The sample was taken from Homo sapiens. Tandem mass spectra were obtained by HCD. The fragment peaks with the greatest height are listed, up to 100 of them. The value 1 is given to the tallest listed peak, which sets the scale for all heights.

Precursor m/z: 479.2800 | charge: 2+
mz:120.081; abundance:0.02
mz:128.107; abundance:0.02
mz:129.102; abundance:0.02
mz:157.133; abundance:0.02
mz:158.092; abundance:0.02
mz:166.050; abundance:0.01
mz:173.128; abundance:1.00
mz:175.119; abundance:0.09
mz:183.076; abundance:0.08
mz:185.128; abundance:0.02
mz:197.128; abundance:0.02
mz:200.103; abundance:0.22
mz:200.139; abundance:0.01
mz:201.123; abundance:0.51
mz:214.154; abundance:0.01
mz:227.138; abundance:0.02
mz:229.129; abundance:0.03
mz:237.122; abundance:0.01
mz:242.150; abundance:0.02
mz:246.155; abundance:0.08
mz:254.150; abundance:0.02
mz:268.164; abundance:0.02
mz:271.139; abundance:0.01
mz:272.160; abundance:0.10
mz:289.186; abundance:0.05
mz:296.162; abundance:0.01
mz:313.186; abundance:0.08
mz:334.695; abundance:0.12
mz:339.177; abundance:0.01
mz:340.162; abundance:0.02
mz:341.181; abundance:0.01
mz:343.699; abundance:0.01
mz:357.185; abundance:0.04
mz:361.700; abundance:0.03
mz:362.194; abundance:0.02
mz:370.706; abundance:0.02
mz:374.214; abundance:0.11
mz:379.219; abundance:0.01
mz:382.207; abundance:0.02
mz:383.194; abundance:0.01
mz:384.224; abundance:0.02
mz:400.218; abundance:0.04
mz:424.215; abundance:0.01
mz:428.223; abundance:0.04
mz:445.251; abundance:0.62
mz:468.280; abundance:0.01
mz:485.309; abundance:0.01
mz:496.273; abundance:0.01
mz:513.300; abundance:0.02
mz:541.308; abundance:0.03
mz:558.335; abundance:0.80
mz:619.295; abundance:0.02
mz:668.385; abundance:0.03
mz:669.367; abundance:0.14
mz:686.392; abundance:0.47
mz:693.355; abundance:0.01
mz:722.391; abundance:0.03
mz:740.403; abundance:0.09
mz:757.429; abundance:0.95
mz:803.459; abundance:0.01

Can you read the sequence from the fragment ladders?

Charge 2+ and m/z 479.2800 put the neutral mass of the precursor at 956.545 Da.

y series read C-terminus first; origin at water plus a proton (19.018):
y1 175.119: +156.101 = R
y2 246.155: +71.036 = A
y3 374.214: +128.059 = Q
y4 445.251: +71.037 = A
y5 558.335: +113.084 = L/I
y6 686.392: +128.057 = Q
y7 757.429: +71.037 = A
Final y -> MH+: 200.12 = possibly L/I + S, or T + V

b fragments, read from the N-terminus, starting with one proton (1.007):
b2 201.123: +200.116 = possibly L/I + S, or T + V
b3 272.160: +71.037 = A
b4 400.218: +128.058 = Q
b5 513.300: +113.082 = L/I

So far the sequence reads <200.116>AQLAQAR, with masses in place of the unread parts. Any L could be I.

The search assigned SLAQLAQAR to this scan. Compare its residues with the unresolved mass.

The gap of 200.116 is SL, calculated 200.116.
Calculated mass 956.540 Da; observed 956.545 Da.

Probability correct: 0.90
Peaks accounted for: y1 at 175.119, y2 at 246.155, y3 at 374.214, y4 at 445.251, y5 at 558.335, y6 at 686.392, y6^2 at 343.699, y7 at 757.429, y7^2 at 379.219, b2 at 201.123, b3 at 272.160, b4 at 400.218, b5 at 513.300, y1-17 at 158.092, y2-17 at 229.129, y3-17 at 357.185, y4-17 at 428.223, y5-17 at 541.308, y6-17 at 669.367, y7-17 at 740.403, y7-17^2 at 370.706, b3-18 at 254.150, b4-18 at 382.207, b4-17 at 383.194, b5-17 at 496.273, a2 at 173.128, a5 at 485.309, internal LA-28 at 157.133, internal LA at 185.128, internal AQ at 200.103, internal QL-28 at 214.154, internal QL at 242.150, internal AQA at 271.139, internal LAQ at 313.186, internal AQLA at 384.224